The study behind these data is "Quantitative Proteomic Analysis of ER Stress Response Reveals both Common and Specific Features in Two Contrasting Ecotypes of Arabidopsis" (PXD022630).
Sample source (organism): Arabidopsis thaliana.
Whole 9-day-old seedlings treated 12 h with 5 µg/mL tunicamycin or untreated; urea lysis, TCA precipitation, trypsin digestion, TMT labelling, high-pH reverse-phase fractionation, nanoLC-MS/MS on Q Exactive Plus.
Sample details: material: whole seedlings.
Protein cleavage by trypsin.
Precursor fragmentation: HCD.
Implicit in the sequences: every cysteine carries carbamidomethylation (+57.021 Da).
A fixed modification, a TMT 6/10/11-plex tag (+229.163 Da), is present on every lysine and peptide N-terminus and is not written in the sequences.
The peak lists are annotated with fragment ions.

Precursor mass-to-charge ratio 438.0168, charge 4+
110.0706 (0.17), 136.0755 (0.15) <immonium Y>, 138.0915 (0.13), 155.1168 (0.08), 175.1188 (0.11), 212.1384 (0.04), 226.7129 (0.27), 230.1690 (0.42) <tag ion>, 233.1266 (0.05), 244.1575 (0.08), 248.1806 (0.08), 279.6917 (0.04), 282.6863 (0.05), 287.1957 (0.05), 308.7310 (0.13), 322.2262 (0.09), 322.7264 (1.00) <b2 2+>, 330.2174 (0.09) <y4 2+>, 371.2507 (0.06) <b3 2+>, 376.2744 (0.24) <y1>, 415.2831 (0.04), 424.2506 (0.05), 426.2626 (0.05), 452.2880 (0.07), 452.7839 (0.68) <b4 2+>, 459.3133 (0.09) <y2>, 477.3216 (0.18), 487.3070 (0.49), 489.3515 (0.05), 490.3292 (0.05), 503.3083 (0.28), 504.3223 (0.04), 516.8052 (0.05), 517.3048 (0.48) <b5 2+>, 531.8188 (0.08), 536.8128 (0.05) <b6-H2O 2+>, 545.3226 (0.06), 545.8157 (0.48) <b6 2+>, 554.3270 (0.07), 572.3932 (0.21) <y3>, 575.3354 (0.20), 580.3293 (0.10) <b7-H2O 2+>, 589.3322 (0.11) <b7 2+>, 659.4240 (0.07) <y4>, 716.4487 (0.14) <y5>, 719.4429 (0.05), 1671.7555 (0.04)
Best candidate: GKPYEGSIT(-18.01)K
Confidence in the match: low
Lower-ranked matches: GKPYEGS(-18.01)ITK - very low
The site of the modification is ambiguous.
Measured neutral mass: 1748.038 Da